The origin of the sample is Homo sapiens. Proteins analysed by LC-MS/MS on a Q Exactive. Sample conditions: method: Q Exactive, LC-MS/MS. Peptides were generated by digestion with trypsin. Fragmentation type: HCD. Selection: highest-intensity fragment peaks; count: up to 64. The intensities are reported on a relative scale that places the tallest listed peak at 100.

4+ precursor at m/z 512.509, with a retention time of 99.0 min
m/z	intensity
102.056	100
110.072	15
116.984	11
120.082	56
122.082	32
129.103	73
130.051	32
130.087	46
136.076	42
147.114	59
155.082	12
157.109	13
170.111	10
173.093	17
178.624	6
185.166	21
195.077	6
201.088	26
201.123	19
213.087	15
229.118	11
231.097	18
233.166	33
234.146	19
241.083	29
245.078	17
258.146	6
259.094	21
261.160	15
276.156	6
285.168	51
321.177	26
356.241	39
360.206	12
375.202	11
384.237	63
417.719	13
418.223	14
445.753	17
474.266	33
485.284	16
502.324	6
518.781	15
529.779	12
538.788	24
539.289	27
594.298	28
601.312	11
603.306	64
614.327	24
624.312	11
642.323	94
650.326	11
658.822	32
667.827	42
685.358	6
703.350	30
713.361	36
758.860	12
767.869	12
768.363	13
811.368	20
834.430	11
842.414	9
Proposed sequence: RQVEEAEEEIDRLESSK - 99%
Modified residues: none
Formula: C83H139N25O35
Intensity explained: 71%
Cleavages seen: 13 of 16
Protein's organism: Homo sapiens
Order taken from the database: R1-Q2, R12-E14
Identified fragments: 102.06: imm(E); 129.10: y1-H2O; 130.09: y1-NH3; 147.11: y1; 173.09: internal-EA-CO; 201.09: internal-EA; 201.12: internal-VE-CO; 229.12: internal-VE; 231.10: internal-EE-CO; 234.15: y2; 241.08: internal-EE-H2O; 259.09: internal-EE; 285.17: b2; 321.18: y3; 356.24: a3; 360.21: y6^2; 384.24: b3; 417.72: y7^2; 418.22: y7^2+i; 474.27: y8^2; 529.78: y9-H2O^2; 538.79: y9^2; 539.29: y9^2+i; 594.30: y10-H2O^2; 603.31: y10^2; 614.33: a5; 624.31: b5-H2O; 642.32: b5; 658.82: y11-H2O^2; 667.83: y11^2; 703.35: y12^2; 713.36: b6; 758.86: y13-H2O^2; 767.87: y13^2; 834.43: y7; 842.41: b7